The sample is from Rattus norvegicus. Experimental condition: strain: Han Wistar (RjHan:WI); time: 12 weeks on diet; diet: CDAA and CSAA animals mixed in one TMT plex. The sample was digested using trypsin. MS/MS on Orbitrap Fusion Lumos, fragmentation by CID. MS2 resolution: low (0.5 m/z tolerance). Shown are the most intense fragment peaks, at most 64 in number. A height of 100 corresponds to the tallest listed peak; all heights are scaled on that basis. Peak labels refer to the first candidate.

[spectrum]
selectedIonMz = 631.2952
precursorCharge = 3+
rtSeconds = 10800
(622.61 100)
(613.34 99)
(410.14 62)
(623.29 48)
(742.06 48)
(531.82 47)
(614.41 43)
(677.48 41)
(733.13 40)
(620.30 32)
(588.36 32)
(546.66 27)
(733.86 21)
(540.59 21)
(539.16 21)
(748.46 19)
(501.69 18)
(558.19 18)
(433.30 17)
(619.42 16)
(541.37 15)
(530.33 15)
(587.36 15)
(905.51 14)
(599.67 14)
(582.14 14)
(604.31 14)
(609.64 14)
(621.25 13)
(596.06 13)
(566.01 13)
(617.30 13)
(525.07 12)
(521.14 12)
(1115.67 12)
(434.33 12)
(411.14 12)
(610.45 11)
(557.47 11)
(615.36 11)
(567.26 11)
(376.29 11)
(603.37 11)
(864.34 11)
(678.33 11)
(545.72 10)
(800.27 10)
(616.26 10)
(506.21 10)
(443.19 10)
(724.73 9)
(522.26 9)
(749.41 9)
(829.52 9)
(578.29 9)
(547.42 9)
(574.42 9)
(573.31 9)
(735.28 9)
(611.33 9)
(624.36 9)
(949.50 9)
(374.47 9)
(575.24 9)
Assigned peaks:
y3: 410.14
y3 isotope: 411.14
b2 or y4-H2O: 521.14
y4: 539.16
b7^2: 546.66
b3: 620.30
b3 isotope: 621.25
b9^2: 677.48
b10-H2O^2: 733.13
b10^2: 742.06
b4: 748.46
b4 isotope: 749.41
y6: 800.27
Call: (tmt)-YQVQSQENFEPFM(ox)
Certainty: likely